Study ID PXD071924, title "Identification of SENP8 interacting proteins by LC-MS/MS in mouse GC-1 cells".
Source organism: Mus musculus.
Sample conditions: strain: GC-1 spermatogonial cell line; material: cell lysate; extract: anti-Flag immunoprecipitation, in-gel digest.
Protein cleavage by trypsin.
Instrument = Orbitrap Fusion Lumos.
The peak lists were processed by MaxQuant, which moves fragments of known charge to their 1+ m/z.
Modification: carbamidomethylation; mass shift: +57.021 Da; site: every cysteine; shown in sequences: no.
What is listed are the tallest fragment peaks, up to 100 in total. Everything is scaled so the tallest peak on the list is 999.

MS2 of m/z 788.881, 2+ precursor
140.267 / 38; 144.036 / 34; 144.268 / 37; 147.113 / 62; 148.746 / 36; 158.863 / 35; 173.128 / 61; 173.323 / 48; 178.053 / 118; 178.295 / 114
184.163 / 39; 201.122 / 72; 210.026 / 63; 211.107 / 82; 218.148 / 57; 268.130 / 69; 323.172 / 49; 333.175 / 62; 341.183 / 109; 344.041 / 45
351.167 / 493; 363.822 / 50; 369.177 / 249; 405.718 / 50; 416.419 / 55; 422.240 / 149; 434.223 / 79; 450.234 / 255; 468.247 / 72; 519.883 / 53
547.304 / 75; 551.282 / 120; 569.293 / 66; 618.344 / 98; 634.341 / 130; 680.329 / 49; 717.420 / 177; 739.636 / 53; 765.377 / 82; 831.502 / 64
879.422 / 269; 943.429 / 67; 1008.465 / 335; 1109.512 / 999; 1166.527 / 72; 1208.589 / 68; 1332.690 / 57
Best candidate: IN(-nh3)GTVTENMSLTDAK [75%]
Precursor neutral mass: 1575.747 Da
Ion assignments:
147.113 y1
218.148 y2
333.175 y3
434.223 y4
547.304 y5
634.341 y6
765.377 y7
879.422 y8
1008.465 y9
1109.512 y10
1208.589 y11
211.107 b2
268.130 b3
369.177 b4
468.247 b5
569.293 b6
943.429 b9
201.122 y2-NH3
351.167 b4-H2O
450.234 b5-H2O
551.282 b6-H2O
680.329 b7-H2O
341.183 a4